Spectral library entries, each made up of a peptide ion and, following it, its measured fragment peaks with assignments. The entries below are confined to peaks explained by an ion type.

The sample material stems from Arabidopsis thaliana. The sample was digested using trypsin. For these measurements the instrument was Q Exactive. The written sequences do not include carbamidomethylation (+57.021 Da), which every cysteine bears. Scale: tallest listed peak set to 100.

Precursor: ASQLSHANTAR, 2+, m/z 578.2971
84.045 Th / 45 [immonium Q-NH3]
86.097 Th / 26 [immonium L/I]
101.072 Th / 100 [immonium Q]
110.072 Th / 52 [immonium H]
112.087 Th / 18 [immonium R-NH3]
131.082 Th / 5 [a2]
158.093 Th / 14 [y1-NH3]
159.077 Th / 7 [b2]
175.119 Th / 51 [y1]
216.100 Th / 9 [internal-SQ]
225.099 Th / 5 [internal-SH]
269.124 Th / 18 [b3-H2O]
287.135 Th / 11 [b3]
335.175 Th / 16 [y6^2]
461.245 Th / 11 [y4]
490.262 Th / 7 [y9-H2O^2]
532.284 Th / 44 [y5]
669.343 Th / 33 [y6]
756.373 Th / 82 [y7]
869.459 Th / 31 [y8]
Posterior probability: 0.99